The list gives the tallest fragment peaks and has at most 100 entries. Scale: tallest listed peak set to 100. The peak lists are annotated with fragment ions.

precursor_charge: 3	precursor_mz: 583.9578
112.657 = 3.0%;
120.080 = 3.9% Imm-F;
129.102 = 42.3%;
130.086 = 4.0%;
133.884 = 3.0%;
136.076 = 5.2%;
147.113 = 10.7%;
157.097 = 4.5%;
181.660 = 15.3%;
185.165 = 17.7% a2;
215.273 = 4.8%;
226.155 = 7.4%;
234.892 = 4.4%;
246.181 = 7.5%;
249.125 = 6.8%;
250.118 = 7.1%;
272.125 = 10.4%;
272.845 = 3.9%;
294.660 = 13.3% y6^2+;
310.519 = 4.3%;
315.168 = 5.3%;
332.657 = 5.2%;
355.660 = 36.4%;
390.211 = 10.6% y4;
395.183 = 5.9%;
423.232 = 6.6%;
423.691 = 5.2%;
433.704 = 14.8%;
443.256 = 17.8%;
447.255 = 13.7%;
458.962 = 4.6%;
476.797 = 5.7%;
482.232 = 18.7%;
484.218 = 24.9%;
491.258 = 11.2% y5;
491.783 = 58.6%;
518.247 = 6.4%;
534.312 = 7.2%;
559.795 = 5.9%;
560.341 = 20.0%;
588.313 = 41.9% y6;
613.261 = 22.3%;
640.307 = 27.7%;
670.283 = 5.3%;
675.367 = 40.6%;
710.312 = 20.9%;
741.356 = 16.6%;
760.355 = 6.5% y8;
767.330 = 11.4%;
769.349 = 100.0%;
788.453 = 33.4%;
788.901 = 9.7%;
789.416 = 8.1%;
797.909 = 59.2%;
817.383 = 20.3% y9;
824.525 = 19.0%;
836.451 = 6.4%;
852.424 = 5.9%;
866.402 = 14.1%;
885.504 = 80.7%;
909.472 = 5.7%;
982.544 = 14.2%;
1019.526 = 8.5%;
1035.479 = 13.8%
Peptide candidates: {"VIQGFM[Oxidation]IQGGDPTGTGR": "90%"}
Mods: oxidation on M6; Formula: C74H120N22O25S; Calculated mass: 1748.8516 Da; Precursor mass error: +0.0 ppm; Explained intensity: 12%; Precursor neutral mass: 1748.852 Da
Apparently also in the isolation window: GVPRDDEPPLDLSNVK (3+, m/z 584.31): 147.113 [y1], 157.097 [b2], 246.181 [y2], 447.255 [y4], 560.341 [y5], 640.307 [b6], 675.367 [y6], 769.349 [b7], 788.453 [y7], 866.402 [b8], 885.504 [y8]

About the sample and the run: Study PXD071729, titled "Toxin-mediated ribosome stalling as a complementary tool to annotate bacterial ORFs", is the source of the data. The sample originates from Mycobacterium tuberculosis H37Rv. Protease: trypsin. The mass spectrometer used for acquisition was Orbitrap Eclipse.